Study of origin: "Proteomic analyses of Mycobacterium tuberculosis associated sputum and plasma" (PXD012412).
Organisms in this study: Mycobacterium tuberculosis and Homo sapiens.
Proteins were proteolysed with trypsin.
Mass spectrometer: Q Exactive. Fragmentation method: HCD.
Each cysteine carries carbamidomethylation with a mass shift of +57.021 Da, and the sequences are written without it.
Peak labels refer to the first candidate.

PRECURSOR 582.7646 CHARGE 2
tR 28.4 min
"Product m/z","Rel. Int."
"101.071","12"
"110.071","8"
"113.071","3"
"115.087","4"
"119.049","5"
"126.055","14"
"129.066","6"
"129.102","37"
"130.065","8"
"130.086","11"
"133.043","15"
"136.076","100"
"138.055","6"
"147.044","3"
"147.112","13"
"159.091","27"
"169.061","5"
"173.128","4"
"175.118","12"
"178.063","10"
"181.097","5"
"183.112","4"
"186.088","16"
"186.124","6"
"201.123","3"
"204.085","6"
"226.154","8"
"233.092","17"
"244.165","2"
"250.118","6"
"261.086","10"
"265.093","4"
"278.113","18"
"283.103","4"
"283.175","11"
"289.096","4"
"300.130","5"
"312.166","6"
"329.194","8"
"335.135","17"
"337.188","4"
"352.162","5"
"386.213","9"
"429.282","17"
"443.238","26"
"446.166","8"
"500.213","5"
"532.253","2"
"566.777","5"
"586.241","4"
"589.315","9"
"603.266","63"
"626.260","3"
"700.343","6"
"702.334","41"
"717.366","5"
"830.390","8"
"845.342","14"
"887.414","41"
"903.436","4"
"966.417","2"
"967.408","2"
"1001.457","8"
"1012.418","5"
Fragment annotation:
* 175.12 = y1 +R
* 329.19 = y3 +PG
* 386.21 = y4 +G
* 443.24 = y5 +G
* 603.27 = y6 +C
* 702.33 = y7 +V
* 830.39 = y8 +Q
* 887.41 = y9 +G
* 1001.46 = y10 +N
* 278.11 = b2 +YN
* 335.14 = b3 +G
* 312.17 = y3-NH3
* 586.24 = y6-NH3
* 261.09 = b2-NH3
* 446.17 = b4-NH3
* 250.12 = a2
* 186.09 = internal GQ
* 300.13 = internal NGQ
* 101.07 = immonium Q
* 133.04 = immonium C(cam)
* 136.08 = immonium Y
Best hit: YNGQVCGGPGR
Assignment confidence: 0.99
PTMs: only the fixed ones
Elemental formula: C47H73N17O16S
Calculated mass: 1163.5142 Da
Mass error: +0.4 ppm
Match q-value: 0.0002
Taxon: Homo sapiens
Neutral mass: 1163.515 Da
Looks chimeric with: KPECQSDWQCPGKK [z=3] - y1 147.11, b2 226.15, y4 429.28, y5 589.32, y6 717.37, b7 845.34